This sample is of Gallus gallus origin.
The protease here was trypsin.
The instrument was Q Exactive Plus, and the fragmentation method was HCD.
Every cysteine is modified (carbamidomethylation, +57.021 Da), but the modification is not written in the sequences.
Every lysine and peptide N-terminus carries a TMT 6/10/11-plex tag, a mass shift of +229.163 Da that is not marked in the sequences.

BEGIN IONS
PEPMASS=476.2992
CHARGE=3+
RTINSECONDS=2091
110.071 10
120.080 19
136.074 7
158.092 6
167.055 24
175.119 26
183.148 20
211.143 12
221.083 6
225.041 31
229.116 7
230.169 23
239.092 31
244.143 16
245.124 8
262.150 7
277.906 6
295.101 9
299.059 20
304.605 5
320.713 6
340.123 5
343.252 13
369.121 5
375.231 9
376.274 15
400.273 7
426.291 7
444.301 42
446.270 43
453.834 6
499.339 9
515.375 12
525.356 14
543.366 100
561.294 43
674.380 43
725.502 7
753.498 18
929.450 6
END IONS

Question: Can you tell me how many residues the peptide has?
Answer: A total of 11 residues.

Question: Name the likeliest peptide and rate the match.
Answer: LTVPILDALSR 99%

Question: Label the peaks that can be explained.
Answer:
543.366  b3
674.380  y6
446.270  y4
561.294  y5
444.301  b2
175.119  y1
230.169  cleaved tag
183.148  internal PI-CO
753.498  b5
244.143  y2-H2O
525.356  b3-H2O
343.252  b1
515.375  a3
211.143  internal PI
375.231  y3
245.124  y2-NH3
229.116  internal LD
262.150  y2
426.291  b2-H2O
158.092  y1-NH3

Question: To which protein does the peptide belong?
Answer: Fanconi anemia group D2 protein (FANCD2, Q68Y81), residues 244 to 254.

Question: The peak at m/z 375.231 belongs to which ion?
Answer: mz=375.231; ion=y3; description=the last 3 residues (LSR), charge 1+